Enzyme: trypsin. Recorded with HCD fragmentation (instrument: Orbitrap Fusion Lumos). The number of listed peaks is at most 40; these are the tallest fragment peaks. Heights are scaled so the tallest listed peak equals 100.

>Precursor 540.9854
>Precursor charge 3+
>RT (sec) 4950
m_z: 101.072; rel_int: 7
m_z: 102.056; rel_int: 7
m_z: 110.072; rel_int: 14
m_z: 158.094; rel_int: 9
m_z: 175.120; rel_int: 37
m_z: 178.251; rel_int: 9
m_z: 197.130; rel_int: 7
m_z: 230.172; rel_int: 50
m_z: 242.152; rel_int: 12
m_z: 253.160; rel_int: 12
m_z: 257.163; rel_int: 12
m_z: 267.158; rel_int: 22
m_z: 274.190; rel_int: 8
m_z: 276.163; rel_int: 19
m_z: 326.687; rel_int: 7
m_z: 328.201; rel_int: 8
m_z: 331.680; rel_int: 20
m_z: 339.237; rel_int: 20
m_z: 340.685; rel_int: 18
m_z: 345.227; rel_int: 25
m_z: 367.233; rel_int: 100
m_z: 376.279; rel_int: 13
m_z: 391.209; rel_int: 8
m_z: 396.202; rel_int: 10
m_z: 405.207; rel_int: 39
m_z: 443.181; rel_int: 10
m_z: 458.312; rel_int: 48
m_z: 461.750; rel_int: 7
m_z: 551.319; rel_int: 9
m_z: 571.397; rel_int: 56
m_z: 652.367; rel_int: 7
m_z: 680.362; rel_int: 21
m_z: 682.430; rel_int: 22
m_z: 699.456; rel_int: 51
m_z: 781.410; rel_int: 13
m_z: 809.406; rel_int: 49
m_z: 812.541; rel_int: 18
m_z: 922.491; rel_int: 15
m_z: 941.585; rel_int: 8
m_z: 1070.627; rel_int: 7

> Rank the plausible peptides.
(tmt)-HPSEELQLLAVR (confidence 99%)

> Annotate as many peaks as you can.
101.072 [imm(Q)]; 102.056 [imm(E)]; 110.072 [imm(H)]; 158.094 [y1-NH3]; 175.120 [y1]; 230.172 [cleaved tag]; 242.152 [int(LQ)]; 257.163 [y2-NH3]; 267.158 [b3-H2O 2+]; 274.190 [y2]; 276.163 [b3 2+]; 328.201 [y3-NH3]; 331.680 [b4-H2O 2+]; 339.237 [a1]; 340.685 [b4 2+]; 345.227 [y3]; 367.233 [b1]; 396.202 [b5-H2O 2+]; 405.207 [b5 2+]; 443.181 [int(PSEE)]; 458.312 [y4]; 461.750 [b6 2+]; 551.319 [b3]; 571.397 [y5]; 652.367 [a4]; 680.362 [b4]; 682.430 [y6-NH3]; 699.456 [y6]; 781.410 [a5]; 809.406 [b5]; 812.541 [y7]; 922.491 [b6]; 941.585 [y8]; 1070.627 [y9]